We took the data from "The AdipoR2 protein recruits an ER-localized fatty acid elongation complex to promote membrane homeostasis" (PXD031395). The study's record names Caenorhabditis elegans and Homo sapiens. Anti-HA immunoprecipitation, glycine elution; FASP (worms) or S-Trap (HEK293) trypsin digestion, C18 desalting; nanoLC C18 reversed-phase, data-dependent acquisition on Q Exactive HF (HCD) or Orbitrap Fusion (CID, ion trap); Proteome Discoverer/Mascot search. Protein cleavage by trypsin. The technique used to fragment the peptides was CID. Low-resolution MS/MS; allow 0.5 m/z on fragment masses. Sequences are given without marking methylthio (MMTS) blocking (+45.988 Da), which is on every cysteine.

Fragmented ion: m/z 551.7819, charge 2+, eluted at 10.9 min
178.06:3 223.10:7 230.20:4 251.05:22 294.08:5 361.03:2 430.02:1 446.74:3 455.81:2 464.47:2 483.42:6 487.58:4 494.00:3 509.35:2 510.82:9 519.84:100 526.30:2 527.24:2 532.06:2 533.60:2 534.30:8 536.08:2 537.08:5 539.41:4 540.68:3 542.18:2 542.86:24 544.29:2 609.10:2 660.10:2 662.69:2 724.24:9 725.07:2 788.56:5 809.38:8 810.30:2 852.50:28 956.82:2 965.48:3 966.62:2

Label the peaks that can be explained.
294.08 is y2 +M[Oxidation]K | 724.24 is y6 | 852.50 is y7 +K | 965.48 is y8 +L | 483.42 is y8²⁺ | 251.05 is b2 +HL | 809.38 is b7 | 223.10 is a2 | 542.86 is p-H2O²⁺ | 725.07 is y6+i | 810.30 is b7+i | 966.62 is y8+i

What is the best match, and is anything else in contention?
HLKTEAEM[Oxidation]K, 99%